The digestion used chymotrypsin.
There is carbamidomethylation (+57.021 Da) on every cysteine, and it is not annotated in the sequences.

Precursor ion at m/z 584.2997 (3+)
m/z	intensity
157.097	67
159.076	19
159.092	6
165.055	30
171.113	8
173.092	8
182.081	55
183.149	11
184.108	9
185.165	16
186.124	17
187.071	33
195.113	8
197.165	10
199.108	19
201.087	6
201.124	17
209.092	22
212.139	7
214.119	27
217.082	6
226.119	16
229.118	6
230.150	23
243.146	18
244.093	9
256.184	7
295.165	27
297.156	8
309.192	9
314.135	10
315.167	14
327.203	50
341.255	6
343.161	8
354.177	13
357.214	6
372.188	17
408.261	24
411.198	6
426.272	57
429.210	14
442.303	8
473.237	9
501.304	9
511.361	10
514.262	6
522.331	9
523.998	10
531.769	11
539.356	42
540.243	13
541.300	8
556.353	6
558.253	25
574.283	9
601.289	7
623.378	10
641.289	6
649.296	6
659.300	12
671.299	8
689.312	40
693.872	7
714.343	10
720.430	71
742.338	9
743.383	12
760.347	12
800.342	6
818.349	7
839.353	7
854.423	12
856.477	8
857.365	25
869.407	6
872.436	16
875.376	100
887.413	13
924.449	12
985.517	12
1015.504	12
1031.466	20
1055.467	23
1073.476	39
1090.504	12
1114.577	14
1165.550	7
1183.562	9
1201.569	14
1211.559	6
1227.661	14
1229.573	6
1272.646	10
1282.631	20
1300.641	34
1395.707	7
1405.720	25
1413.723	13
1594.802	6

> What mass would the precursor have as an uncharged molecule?
By the relation M = (m/z − 1.00728) × 3, M is 1749.877 Da.

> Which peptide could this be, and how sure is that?
GVGEGGKETTDPTKVLY, probability 99%

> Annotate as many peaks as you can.
157.097 = b2; 182.081 = y1; 186.124 = a3; 214.119 = b3; 243.146 = GGK internal; 244.093 = GEG internal; 295.165 = y2; 309.192 = PTK-H2O internal; 314.135 = TDP internal; 315.167 = a4; 327.203 = PTK internal; 341.255 = KVL internal; 343.161 = b4; 372.188 = EGGK internal; 426.272 = PTKV internal; 442.303 = TKVL internal; 522.331 = y4; 539.356 = PTKVL internal; 623.378 = y5; 714.343 = b8; 720.430 = y6; 1031.466 = b11; 1201.569 = a13; 1211.559 = b13-H2O; 1229.573 = b13; 1594.802 = y15

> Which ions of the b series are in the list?
b2, b3, b4, b8, b11 and b13.

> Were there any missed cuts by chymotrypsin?
Missed sites: 1, after L16.